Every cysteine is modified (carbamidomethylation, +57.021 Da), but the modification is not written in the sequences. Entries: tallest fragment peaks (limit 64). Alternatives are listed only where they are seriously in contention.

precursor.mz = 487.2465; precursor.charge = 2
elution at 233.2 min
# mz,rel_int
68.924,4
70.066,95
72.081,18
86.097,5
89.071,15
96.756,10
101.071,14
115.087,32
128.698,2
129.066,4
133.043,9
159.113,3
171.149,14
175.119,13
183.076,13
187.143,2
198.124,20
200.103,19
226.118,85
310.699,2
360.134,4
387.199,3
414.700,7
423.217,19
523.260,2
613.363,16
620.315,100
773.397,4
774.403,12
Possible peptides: {"GAPQPSNFR": "secure, 99%"}
Mods: none
Molecular formula: C42H64N14O13
Calculated monoisotopic mass: 972.4777 Da
Mass error: +0.7 ppm
Explained intensity: 66%
Bond coverage: 5 of 8
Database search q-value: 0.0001
Order not fixed by the main ion series: G1-A2, S6-F8
Interpreted peaks:
  70.07 imm. P
  101.07 a2
  129.07 b2
  175.12 y1
  198.12 a3
  226.12 b3
  414.70 y7-NH3++
  423.22 y7++
  523.26 y4
  620.32 y5

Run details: Origin (species): Trichoplax sp. H2. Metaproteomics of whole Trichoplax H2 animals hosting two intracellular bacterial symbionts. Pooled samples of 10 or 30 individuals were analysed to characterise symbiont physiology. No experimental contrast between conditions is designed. Recorded for this sample: material: whole animals. The digesting enzyme was trypsin. Spectra were acquired by HCD fragmentation; the instrument was Q Exactive.